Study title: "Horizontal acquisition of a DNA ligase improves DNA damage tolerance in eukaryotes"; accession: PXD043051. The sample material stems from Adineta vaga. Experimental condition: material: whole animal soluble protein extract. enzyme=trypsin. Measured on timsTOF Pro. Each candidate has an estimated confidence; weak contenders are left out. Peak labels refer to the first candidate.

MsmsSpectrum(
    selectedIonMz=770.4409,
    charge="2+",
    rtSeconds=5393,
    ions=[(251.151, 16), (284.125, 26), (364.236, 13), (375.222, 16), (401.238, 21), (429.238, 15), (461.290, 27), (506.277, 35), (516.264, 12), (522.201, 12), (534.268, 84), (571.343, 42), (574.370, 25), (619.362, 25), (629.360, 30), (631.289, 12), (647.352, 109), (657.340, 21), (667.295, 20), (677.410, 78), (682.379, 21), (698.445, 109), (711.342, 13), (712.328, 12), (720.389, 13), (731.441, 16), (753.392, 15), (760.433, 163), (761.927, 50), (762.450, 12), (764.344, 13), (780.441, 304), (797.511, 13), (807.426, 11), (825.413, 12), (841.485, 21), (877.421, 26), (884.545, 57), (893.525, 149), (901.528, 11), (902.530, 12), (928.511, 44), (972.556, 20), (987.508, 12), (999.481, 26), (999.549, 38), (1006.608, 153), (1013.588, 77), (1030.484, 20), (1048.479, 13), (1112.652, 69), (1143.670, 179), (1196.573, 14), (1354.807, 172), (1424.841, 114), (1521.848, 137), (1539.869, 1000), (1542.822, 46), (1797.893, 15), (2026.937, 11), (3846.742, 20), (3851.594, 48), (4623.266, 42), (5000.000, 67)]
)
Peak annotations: 780.441 [y(6)], 893.525 [y(7) +I], 1006.608 [y(8) +L], 1143.670 [y(9) +H], 677.410 [y(11)++ +PL], 1424.841 [y(12) +A], 284.125 [b(3) +DAP], 534.268 [b(5) +LH], 647.352 [b(6) +L], 760.433 [b(7) +I], 761.927 [precursor-NH3++], 1539.869 [precursor], 364.236 [int LHL], 461.290 [int PLHL], 574.370 [int PLHLI]
Call: DAPLHLIPTLFFR
Probability correct: 50%
Runners-up: DAPLHIIPTLFFR, probability 50%
Precursor neutral mass: 1538.867 Da